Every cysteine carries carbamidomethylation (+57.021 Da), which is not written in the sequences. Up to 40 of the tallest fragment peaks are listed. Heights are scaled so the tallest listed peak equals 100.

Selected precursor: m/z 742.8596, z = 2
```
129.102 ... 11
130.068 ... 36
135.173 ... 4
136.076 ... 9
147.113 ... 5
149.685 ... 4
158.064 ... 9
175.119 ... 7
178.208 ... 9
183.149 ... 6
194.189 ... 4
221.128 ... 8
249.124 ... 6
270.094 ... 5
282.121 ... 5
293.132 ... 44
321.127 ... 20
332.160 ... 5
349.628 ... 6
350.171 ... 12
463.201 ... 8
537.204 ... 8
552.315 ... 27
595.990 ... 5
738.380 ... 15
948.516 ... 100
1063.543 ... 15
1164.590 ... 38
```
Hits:
* [Delta:H(2)C(2)]-MYTDPIADYLTR (prob. 80%)
Observed mass: 1483.705 Da
Fragment ions: 130.068 -> a1; 136.076 -> imm(Y); 158.064 -> b1; 175.119 -> y1; 293.132 -> a2; 321.127 -> b2; 537.204 -> b4; 552.315 -> y4; 738.380 -> y6; 948.516 -> y8; 1063.543 -> y9; 1164.590 -> y10

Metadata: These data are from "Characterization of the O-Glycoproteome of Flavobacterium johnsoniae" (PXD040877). The analysed material came from Flavobacterium johnsoniae UW101. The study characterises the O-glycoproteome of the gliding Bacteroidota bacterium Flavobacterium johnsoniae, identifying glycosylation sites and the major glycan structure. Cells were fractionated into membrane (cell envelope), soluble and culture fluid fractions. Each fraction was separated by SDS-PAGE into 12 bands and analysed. Recorded for this sample: strain: UW101; extract: SDS-PAGE gel bands, trypsin digest. Digestion: trypsin. MS used: Orbitrap Fusion Lumos.